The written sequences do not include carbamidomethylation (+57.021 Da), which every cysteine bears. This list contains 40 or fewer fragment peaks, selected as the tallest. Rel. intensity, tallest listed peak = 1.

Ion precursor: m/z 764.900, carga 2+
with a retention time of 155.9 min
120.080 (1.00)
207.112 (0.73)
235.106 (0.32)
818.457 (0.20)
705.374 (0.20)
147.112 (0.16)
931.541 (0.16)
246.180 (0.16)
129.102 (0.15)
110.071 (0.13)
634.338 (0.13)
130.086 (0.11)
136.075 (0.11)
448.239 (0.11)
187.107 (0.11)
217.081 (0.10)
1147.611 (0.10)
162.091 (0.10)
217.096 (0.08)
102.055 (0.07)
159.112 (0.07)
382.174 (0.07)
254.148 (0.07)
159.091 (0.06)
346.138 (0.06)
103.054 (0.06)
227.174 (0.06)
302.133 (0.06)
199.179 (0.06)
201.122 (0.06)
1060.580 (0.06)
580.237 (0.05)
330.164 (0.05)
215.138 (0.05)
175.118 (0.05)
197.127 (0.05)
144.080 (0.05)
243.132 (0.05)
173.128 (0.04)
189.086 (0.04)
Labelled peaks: 147.112 is y1 | 246.180 is y2 | 448.239 is y4 | 634.338 is y6 | 705.374 is y7 | 818.457 is y8 | 931.541 is y9 | 1060.580 is y10 | 1147.611 is y11 | 235.106 is b2 | 382.174 is b3 | 129.102 is y1-H2O | 130.086 is y1-NH3 | 217.096 is b2-H2O | 580.237 is b5-H2O | 207.112 is a2 | 159.112 is internal SV-CO | 187.107 is internal SV | 189.086 is internal SE-CO | 199.179 is internal II-CO | 215.138 is internal EI-CO | 217.081 is internal SE | 227.174 is internal II | 243.132 is internal EI | 302.133 is internal VSD | 330.164 is internal SEI | 102.055 is E immonium | 120.080 is F immonium
Best candidate: SFFSEIIASVSDVK (confidence 99%)
Formula: C70H109N15O23
Calculated mass: 1527.7821 Da
Intensity explained: 84%
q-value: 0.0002
Protein's organism: Brugia malayi
Measured neutral mass: 1527.785 Da

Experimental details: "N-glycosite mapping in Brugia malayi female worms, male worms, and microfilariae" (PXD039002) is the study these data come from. The specimen is from Brugia malayi. The enzyme used for digestion was trypsin. Instrument and fragmentation method: Q Exactive, HCD.